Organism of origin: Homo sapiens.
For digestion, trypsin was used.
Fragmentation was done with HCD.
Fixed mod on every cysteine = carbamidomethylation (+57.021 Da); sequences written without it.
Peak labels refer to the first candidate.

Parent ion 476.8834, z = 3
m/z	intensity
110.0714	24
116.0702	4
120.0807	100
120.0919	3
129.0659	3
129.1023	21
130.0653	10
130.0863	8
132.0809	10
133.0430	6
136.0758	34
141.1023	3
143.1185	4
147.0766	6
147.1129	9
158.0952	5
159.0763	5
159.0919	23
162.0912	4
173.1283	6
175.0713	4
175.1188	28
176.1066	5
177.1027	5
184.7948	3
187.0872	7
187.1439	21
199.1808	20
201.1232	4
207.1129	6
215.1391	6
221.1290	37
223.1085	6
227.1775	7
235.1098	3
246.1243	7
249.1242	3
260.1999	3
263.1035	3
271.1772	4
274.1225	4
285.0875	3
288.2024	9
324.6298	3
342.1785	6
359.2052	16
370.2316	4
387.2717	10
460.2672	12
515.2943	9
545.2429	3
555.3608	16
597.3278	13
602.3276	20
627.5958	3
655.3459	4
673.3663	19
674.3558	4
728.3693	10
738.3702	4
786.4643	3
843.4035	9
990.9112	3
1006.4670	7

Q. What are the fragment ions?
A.
| m/z | ion |
|---|---|
| 175.1188 | y1+ +R |
| 460.2672 | y3+ +WV |
| 597.3278 | y4+ +H |
| 728.3693 | y5+ +M |
| 843.4035 | y6+ +D |
| 1006.4670 | y7+ +Y |
| 249.1242 | b2+ +TF |
| 158.0952 | y1-NH3+ |
| 221.1290 | a2+ |
| 147.0766 | internal SS-CO |
| 175.0713 | internal SS |
| 207.1129 | internal FS-CO |
| 235.1098 | internal FS |
| 110.0714 | imm(H) |
| 120.0807 | imm(F) |
| 136.0758 | imm(Y) |
| 159.0919 | imm(W) |

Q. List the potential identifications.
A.
#1 TFSSYDMHWVR [0.99]

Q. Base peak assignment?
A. The identity of the m/z 120.0807 peak is imm(F): the immonium ion of phenylalanine.

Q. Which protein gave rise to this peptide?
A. Immunoglobulin heavy variable 3-13 (IGHV3-13, P01766), residues 47 to 57.